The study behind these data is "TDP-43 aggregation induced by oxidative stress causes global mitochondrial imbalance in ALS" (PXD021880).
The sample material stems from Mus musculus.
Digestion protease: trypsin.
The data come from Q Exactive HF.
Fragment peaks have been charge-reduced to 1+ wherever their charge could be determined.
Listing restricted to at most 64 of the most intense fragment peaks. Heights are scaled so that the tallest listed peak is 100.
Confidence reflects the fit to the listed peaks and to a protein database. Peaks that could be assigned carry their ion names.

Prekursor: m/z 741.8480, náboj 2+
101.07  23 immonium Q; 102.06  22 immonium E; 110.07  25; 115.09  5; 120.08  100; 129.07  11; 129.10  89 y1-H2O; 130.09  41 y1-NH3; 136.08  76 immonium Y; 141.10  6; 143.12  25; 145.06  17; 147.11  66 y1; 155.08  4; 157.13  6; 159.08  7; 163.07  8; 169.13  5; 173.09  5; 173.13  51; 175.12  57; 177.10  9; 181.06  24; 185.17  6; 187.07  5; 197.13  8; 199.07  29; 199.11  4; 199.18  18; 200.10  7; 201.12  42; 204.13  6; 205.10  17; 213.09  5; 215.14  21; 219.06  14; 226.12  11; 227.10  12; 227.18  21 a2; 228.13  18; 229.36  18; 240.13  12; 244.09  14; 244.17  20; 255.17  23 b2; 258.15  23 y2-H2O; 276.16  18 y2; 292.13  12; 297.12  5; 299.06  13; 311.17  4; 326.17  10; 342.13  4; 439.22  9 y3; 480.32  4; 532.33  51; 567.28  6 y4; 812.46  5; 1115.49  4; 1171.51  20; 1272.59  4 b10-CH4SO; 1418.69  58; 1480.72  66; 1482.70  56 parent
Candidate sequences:
1) (fo)-ILNEM(ox)RDQYEK: fairly confident, 85%
2) something unlisted: doubtful, 15%
Calculated mass: 1481.6820 Da
Precursor error: -0.4 ppm
Intensity explained: 34%
Cleavages seen: 5 of 10
Neutral mass: 1481.681 Da
Residues the ladder does not order: I1-L2, N3-D7